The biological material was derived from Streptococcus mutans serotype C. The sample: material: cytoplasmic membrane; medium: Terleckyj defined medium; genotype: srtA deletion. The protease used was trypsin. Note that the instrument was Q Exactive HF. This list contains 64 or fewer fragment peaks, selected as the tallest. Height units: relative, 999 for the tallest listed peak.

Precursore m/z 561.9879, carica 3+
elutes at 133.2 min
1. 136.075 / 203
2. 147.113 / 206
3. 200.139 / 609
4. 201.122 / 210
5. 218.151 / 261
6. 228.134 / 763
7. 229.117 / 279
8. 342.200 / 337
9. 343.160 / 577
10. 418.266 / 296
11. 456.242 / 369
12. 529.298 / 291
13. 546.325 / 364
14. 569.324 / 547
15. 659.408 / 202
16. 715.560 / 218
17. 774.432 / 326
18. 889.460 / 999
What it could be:
#1 NLDLLLIDDIQSLAK, secure
Chemical formula: C75H130N18O25
Calculated monoisotopic mass: 1682.9455 Da
Cleavages seen: 11 of 14
Protein's organism: Streptococcus mutans
Neutral mass: 1682.942 Da
Assignments:
  147.11 y1
  200.14 a2
  201.12 y2-NH3
  218.15 y2
  228.13 b2
  229.12 internal-LD
  342.20 internal-LDL
  343.16 b3
  418.27 y4
  456.24 b4
  529.30 y5-NH3
  546.33 y5
  569.32 b5
  659.41 y6
  774.43 y7
  889.46 y8